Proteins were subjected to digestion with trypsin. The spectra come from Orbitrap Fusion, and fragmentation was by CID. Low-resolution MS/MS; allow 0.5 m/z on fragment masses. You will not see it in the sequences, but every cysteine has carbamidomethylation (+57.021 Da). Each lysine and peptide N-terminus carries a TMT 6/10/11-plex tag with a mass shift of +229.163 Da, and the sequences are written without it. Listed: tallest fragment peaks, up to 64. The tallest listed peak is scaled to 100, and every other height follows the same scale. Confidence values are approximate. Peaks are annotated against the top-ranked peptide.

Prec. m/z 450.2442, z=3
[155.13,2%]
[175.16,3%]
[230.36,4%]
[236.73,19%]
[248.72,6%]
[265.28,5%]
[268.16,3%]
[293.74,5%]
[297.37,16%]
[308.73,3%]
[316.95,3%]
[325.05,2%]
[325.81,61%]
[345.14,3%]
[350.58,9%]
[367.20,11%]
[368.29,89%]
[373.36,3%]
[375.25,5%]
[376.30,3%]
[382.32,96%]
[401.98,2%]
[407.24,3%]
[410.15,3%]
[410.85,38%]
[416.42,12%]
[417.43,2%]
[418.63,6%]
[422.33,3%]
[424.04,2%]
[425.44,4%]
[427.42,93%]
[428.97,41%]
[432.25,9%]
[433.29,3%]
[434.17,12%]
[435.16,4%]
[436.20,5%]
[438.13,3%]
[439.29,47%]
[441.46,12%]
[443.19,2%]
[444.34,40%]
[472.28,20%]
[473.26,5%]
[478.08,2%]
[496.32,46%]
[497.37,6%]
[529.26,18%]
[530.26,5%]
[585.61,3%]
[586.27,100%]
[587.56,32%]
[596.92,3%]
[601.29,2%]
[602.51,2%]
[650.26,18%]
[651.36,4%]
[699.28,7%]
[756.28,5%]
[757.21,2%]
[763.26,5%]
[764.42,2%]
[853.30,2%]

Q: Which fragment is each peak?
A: 586.27 [y6+], 382.32 [b5++], 427.42 [y9++], 325.81 [b4++], 439.29 [b7++], 496.32 [b2+], 444.34 [precursor-H2O+++], 410.85 [b6++], 587.56 [b10++], 472.28 [y4+], 236.73 [y4++], 650.26 [b4+], 529.26 [y5+], 297.37 [b3++], 367.20 [b1+], 350.58 [y7++], 699.28 [y7+], 497.37 [b2+ iso1], 375.25 [y3+], 293.74 [y6++], 763.26 [b5+], 265.28 [y5++], 473.26 [y4+ iso1], 756.28 [y8+], 530.26 [y5+ iso1], 651.36 [b4+ iso1], 175.16 [y1+], 764.42 [b5+ iso1], 853.30 [y9+], 757.21 [y8+ iso1]

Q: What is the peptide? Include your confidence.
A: HEPGLGGPAER - 0.99

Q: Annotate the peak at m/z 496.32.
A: At m/z 496.32: b2+, corresponding to the first 2 residues (HE), charge 1+.